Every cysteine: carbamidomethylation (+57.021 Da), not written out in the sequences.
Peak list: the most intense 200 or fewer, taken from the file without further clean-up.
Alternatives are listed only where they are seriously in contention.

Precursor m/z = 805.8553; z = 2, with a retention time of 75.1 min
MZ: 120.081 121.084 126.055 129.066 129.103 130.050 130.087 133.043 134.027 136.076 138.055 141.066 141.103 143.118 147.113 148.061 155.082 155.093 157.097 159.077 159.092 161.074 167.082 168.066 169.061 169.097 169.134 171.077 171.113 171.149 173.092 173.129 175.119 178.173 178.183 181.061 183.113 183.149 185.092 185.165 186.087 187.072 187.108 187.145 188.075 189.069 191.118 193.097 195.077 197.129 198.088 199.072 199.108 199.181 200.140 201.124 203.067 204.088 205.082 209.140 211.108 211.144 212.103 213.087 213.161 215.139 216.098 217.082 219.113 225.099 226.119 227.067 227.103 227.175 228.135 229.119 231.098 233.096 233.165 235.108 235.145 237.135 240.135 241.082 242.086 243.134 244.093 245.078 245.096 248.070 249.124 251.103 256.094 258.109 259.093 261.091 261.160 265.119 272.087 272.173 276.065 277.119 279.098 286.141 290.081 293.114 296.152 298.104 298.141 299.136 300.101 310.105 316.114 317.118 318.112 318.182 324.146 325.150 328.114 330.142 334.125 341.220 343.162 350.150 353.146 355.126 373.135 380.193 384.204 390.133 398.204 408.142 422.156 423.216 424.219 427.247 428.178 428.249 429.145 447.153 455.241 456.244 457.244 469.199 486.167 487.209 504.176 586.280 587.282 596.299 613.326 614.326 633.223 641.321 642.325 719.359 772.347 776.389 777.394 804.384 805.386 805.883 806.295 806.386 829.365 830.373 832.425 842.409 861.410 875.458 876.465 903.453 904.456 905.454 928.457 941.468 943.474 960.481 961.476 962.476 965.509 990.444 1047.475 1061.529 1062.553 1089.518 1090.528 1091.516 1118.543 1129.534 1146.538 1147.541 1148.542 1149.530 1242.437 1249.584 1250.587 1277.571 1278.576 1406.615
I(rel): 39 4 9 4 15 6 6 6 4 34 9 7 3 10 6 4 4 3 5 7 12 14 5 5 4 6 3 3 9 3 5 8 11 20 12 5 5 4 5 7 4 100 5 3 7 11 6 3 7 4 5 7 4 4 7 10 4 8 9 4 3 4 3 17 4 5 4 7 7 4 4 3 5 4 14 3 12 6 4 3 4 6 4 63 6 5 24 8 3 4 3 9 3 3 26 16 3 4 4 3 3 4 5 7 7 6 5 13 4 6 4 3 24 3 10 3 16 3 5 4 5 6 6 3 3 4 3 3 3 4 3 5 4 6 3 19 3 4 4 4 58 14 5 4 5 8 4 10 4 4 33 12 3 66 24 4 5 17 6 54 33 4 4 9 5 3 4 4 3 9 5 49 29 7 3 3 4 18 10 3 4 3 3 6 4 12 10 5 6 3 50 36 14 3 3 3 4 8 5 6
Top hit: AFVHWYVGEGMEEG (almost certain)
Chemical formula: C74H99N17O22S
Precursor mass error: +5.5 ppm
Matched intensity: 48%
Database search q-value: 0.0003
Neutral mass: 1609.696 Da
Specificity: one end was not made by the enzyme
Stretches of unproven order: A1-F2, Y6-V7, E13-G14
Assignments: 120.08 immonium F; 121.08 immonium F M+1; 136.08 immonium Y; 159.09 immonium W; 187.07 y2-H2O; 188.08 y2-H2O M+1; 191.12 a2; 205.08 y2; 219.11 b2; 244.09 internal GEG; 245.10 internal GEG M+1; 286.14 internal VGE; 300.10 internal EGM-H2O; 316.11 y3-H2O; 317.12 y3-H2O M+1; 318.11 internal EGM; 318.18 b3; 334.13 y3; 343.16 internal VGEG; 384.20 internal FVH; 390.13 internal MEE; 423.22 internal VHW; 424.22 internal VHW M+1; 427.25 a4; 428.25 a4 M+1; 447.15 y4-H2O; 455.24 b4; 456.24 b4 M+1; 457.24 b4 M+2; 487.21 internal HWY; 504.18 y5-H2O; 586.28 internal VHWY; 587.28 internal VHWY M+1; 613.33 a5; 614.33 a5 M+1; 633.22 y6-H2O; 641.32 b5; 642.33 b5 M+1; 875.46 a7; 876.47 a7 M+1; 903.45 b7; 904.46 b7 M+1; 905.45 b7 M+2; 960.48 b8; 961.48 b8 M+1; 962.48 b8 M+2; 1061.53 a9; 1089.52 b9; 1090.53 b9 M+1; 1118.54 a10; 1146.54 b10; 1147.54 b10 M+1; 1148.54 b10 M+2; 1249.58 a11; 1250.59 a11 M+1; 1277.57 b11; 1278.58 b11 M+1; 1406.62 b12

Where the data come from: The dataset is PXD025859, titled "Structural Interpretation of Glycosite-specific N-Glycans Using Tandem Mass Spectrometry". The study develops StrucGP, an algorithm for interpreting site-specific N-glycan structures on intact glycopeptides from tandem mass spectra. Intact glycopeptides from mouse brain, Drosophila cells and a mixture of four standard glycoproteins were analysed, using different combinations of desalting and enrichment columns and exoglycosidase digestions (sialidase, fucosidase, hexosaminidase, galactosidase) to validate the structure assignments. Sample details: organism: Mus musculus; material: brain; treatment: sialidase. Digest: trypsin. Setup: Orbitrap Fusion Lumos, HCD.